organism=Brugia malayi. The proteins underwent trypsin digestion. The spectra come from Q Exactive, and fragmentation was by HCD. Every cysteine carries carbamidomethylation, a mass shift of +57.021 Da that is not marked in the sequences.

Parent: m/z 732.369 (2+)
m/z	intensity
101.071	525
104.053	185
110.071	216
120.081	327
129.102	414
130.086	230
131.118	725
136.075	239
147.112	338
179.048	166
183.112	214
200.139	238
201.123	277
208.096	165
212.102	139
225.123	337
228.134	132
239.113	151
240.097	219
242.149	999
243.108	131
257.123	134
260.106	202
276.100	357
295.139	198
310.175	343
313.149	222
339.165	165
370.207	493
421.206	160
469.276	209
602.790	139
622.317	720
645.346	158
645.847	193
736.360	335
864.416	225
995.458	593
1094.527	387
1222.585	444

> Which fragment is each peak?
147.11 (y1), 310.18 (y2), 622.32 (y5), 736.36 (y6), 864.42 (y7), 995.46 (y8), 1094.53 (y9), 1222.59 (y10), 242.15 (b2), 370.21 (b3), 469.28 (b4), 129.10 (y1-18), 130.09 (y1-17), 421.21 (y3-17), 602.79 (y10-18^2), 225.12 (b2-17), 200.14 (internal-QV-28), 212.10 (internal-NP), 228.13 (internal-QV), 243.11 (internal-QN), 257.12 (internal-QQ), 260.11 (internal-MQ), 295.14 (internal-PSQ-18), 313.15 (internal-PSQ), 101.07 (immonium Q), 104.05 (immonium M), 136.08 (immonium Y)

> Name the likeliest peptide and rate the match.
LQQVMQNPSQYK (99%)

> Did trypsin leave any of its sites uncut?
None present.

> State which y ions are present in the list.
y1, y2, y5, y6, y7, y8, y9 and y10.

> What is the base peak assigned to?
The m/z 242.149 peak is b2, meaning the first 2 residues (LQ), charge 1+.